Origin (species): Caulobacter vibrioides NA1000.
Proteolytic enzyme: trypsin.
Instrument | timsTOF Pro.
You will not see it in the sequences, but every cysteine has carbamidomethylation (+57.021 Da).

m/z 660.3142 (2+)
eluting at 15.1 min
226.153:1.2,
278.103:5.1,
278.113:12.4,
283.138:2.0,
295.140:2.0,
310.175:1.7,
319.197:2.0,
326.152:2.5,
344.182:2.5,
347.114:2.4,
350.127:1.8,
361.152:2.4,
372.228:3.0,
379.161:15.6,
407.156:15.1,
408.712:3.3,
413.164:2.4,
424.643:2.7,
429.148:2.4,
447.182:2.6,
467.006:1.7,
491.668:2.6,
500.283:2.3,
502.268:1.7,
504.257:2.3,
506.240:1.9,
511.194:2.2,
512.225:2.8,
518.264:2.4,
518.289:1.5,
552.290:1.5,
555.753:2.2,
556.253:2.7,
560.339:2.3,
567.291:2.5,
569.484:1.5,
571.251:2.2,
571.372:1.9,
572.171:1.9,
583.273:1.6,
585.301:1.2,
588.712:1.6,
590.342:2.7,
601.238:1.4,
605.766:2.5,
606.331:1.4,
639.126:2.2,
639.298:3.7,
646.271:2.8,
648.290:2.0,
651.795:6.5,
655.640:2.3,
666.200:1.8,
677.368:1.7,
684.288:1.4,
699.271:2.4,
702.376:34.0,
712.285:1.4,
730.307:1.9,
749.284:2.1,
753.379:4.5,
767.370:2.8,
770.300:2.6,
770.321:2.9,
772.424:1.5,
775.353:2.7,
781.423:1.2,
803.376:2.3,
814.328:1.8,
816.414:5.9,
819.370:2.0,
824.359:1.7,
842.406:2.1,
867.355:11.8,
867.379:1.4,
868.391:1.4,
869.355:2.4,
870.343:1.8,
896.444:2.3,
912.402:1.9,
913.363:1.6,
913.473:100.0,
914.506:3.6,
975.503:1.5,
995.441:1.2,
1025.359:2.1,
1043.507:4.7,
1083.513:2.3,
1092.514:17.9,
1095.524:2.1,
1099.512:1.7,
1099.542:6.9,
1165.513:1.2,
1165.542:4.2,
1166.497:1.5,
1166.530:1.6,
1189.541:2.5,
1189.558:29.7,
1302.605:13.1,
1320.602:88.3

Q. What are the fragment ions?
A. 319.197 is y3 | 518.289 is y5 | 702.376 is y7 | 816.414 is y8 | 408.712 is y8 2+ | 913.473 is y9 | 1099.542 is y11 | 278.113 is b3 | 407.156 is b4 | 372.228 is y4-H2O | 500.283 is y5-H2O | 896.444 is y9-NH3 | 913.363 is b9-NH3 | 379.161 is a4 | 651.795 is prec-NH3 2+

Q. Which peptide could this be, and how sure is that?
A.
1. GYGEPNPSQATAK 99%
Probably mixed in: MPPKPAMSGMHH [z=2] - 326.152 is b3 | 699.271 is y6 | 753.379 is b7 | 867.355 is y8 | 1189.558 is y11